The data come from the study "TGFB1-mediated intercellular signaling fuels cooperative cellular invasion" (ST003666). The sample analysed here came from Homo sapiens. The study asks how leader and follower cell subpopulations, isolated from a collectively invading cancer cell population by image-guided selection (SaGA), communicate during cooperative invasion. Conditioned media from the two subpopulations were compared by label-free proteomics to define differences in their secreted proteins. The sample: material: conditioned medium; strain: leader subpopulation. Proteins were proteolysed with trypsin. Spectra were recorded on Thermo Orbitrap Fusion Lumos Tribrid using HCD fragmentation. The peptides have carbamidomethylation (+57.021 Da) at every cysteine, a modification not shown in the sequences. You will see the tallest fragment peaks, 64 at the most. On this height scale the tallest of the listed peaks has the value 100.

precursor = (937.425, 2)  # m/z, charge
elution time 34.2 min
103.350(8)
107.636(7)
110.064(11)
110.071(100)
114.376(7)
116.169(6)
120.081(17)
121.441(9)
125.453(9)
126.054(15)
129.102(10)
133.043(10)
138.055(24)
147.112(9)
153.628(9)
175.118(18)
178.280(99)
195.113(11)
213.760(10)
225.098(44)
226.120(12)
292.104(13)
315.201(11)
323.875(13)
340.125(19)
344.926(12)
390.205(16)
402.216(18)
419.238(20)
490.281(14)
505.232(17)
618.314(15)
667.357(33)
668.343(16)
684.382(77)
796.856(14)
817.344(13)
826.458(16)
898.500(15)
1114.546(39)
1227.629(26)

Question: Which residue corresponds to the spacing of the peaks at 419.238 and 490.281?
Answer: The gap comes to 71.043. The residue that fits is alanine (A), residue mass 71.037.

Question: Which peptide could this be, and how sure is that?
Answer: HSDFCLGCAAAPPAPFR [very strong]

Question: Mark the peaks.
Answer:
immonium H 110.071
y6 684.382
b2 225.098
y11 1114.546
y6-17 667.357
y12 1227.629
y3 419.238
b3 340.125
y3-17 402.216
y1 175.118
immonium F 120.081
y8 826.458
y4 490.281
PP internal 195.113
immonium C(cam) 133.043

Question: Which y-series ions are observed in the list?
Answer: y1, y3, y4, y6, y8, y11 and y12.

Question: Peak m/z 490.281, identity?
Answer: The peak at m/z 490.281 is y4: the last 4 residues (APFR), charge 1+.

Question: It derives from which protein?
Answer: Tumor necrosis factor receptor superfamily member 12A (TNFRSF12A, Q9NP84), residues 60 to 76.

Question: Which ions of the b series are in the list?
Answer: b2 and b3.